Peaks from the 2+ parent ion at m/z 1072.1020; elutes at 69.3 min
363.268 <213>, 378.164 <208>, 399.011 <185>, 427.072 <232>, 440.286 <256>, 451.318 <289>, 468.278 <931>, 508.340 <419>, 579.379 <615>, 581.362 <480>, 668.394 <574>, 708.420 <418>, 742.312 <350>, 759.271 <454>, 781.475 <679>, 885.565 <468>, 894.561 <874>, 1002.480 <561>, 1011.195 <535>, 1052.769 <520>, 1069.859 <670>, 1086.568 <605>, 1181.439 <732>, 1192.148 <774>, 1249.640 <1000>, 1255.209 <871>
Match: [TMTpro]-YISLIYTNYEAGK[TMTpro]
How sure: 0.99
PTMs: a TMTpro tag on the N-terminus and a TMTpro tag on K13
Chemical formula: C88[13C]14H157N17[15N]4O28
Calculated mass: 2142.1858 Da
Precursor error: +1.7 ppm
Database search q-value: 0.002
Organism: Homo sapiens
Measured neutral mass: 2142.189 Da
Residues the ladder does not order: T7-Y9
Fragment annotation:
m/z 440.286: a_1
m/z 451.318: y_1
m/z 468.278: b_1
m/z 508.340: y_2
m/z 579.379: y_3
m/z 581.362: b_2
m/z 668.394: b_3
m/z 708.420: y_4
m/z 781.475: b_4
m/z 894.561: b_5
m/z 1086.568: y_7
m/z 1249.640: y_8

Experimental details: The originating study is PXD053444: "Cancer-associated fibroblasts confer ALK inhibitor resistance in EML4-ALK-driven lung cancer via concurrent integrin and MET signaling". This sample is of Homo sapiens origin. The sample: run type: fraction series; extract: whole proteome (no phospho-enrichment); tmt channels: vehicle (DMSO) or ALK inhibitor (AL1), monoculture or coculture with fibroblasts, 4 replicates each; fraction: 02. The peptides come from proteins digested with trypsin. Run on Q Exactive.